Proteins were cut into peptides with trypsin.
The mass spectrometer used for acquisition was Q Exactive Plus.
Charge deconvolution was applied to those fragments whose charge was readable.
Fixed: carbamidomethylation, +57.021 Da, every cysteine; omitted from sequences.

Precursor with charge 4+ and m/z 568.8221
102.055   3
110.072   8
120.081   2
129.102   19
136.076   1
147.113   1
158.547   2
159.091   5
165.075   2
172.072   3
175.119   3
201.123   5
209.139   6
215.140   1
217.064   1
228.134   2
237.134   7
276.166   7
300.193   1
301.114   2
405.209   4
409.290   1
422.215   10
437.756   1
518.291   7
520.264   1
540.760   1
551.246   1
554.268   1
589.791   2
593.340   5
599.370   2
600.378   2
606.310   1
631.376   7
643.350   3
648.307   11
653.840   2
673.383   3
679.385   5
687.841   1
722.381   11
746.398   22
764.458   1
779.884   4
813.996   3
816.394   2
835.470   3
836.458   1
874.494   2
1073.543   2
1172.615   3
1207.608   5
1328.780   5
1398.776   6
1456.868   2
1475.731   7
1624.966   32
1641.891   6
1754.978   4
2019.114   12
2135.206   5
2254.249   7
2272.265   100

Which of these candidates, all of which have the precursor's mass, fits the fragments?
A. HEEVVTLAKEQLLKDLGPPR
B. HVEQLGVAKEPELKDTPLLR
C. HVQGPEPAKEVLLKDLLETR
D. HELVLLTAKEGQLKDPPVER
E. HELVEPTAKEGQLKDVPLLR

Selected: C, HVQGPEPAKEVLLKDLLETR. The number of matched b and y ions is 3 for A, 5 for B, 25 for C, 2 for D and 2 for E.

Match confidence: 99%
Fragment ions: 175.119 is y1+, 276.166 is y2+, 405.209 is y3+, 518.291 is y4+, 631.376 is y5+, 746.398 is y6+, 874.494 is y7+, 437.756 is y7++, 600.378 is y10++, 1328.780 is y11+, 1456.868 is y12+, 764.458 is y13++, 1624.966 is y14+, 679.385 is y18+++, 2135.206 is y19+, 237.134 is b2+, 422.215 is b4+, 648.307 is b6+, 816.394 is b8+, 1073.543 is b10+, 1172.615 is b11+, 643.350 is b12++, 1398.776 is b13+, 1641.891 is b15+, 1754.978 is b16+, 2019.114 is y18-NH3+, 209.139 is a2+, 2272.265 is prec+, 228.134 is internal VQ, 102.055 is immonium E, 110.072 is immonium H